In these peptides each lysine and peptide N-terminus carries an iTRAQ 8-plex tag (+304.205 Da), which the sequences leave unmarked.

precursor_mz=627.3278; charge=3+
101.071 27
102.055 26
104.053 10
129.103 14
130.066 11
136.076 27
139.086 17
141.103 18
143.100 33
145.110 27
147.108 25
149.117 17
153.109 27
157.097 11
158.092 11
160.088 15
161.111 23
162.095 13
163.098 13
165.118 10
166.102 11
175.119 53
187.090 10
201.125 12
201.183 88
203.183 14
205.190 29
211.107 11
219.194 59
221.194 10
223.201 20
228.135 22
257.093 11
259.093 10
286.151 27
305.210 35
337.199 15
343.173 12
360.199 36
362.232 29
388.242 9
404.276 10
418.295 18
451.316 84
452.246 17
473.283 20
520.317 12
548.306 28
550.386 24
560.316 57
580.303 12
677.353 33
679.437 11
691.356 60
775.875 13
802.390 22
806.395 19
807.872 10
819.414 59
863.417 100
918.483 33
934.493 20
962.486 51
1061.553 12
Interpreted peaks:
m/z 175.119: y1
m/z 360.199: y3
m/z 473.283: y4
m/z 560.316: y5
m/z 691.356: y6
m/z 819.414: y7
m/z 918.483: y8
m/z 362.232: b1
m/z 548.306: b2
m/z 677.353: b3
m/z 806.395: b4
m/z 863.417: b5
m/z 962.486: b6
m/z 1061.553: b7
m/z 158.092: y1-17
m/z 286.151: y2-17
m/z 343.173: y3-17
m/z 802.390: y7-17
m/z 520.317: a2
m/z 934.493: a6
m/z 129.103: int(GV-28)
m/z 157.097: int(GV)
m/z 201.125: int(SL)
m/z 228.135: int(VQ)
m/z 259.093: int(EE)
m/z 101.071: imm. Q
m/z 102.055: imm. E
m/z 104.053: imm. M
m/z 305.210: tag ion
Hits:
1) GWEEGVVQMSLGQR [very strong, 99%]
Elemental formula: C74[13C]7H130N23[15N]O25S
Monoisotopic mass: 1878.9565 Da
Intensity explained: 53%
Protein: peptidylprolyl isomerase (A0A3Q1GB86)
Residues: 59-72
Species: Acanthochromis polyacanthus
Order not fixed by the main ion series: G12-Q13

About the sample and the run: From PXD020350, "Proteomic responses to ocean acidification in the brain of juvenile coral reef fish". The sample analysed here came from Acanthochromis polyacanthus. The study examines how elevated CO2 (short-term, long-term developmental and inter-generational exposure) affects the brain proteome of 5-week-old juvenile spiny damselfish whose parents were either behaviourally sensitive or tolerant to elevated CO2. Pools of three brains per treatment and parental phenotype were labelled with iTRAQ 8-plex, giving two experiments (two family lines) each mixing four CO2 treatments for two parental phenotypes. The sample: material: whole brain; time: juvenile, 5 weeks old; extract: protein, tryptic peptides, SCX fractionated; mixed channels: control and elevated CO2 (short-term, long-term, inter-generational) for sensitive and tolerant parental phenotypes. The proteins were cleaved with trypsin. Note that the instrument was Q Exactive HF.